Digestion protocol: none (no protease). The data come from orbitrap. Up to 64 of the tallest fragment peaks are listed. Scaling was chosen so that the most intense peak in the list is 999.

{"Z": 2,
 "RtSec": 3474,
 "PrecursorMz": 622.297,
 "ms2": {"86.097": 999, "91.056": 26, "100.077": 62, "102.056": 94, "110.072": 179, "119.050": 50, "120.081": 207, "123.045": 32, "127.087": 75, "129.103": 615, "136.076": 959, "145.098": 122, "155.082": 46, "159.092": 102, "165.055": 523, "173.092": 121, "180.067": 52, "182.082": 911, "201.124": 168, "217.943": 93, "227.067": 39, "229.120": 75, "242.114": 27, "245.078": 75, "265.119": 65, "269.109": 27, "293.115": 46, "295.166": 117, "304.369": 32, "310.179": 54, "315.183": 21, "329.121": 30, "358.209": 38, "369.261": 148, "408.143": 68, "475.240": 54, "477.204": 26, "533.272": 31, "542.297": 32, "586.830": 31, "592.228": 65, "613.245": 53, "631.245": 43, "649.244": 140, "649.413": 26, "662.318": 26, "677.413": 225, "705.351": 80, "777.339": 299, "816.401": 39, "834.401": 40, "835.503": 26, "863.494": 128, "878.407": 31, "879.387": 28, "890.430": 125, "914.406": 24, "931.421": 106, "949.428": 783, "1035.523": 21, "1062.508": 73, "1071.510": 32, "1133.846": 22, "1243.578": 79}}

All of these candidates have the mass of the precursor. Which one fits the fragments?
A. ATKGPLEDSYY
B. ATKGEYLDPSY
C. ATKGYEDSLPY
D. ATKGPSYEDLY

Candidate D: ATKGPSYEDLY. How many b and y ions match? 5 for A, 6 for B, 5 for C and 9 for D.

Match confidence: 99%
Fragment assignments: 86.097 = immonium L/I; 102.056 = immonium E; 136.076 = immonium Y; 145.098 = a2; 155.082 = b2-H2O; 173.092 = b2; 182.082 = y1; 201.124 = int. DL-CO; 227.067 = int. ED-H2O; 229.120 = int. DL; 242.114 = int. GPS; 245.078 = int. ED; 265.119 = int. YE-CO; 293.115 = int. YE; 295.166 = y2; 358.209 = b4; 408.143 = int. YED; 542.297 = b6; 592.228 = int. PSYED; 834.401 = b8; 931.421 = b9-H2O; 949.428 = b9; 1062.508 = b10; 1071.510 = y9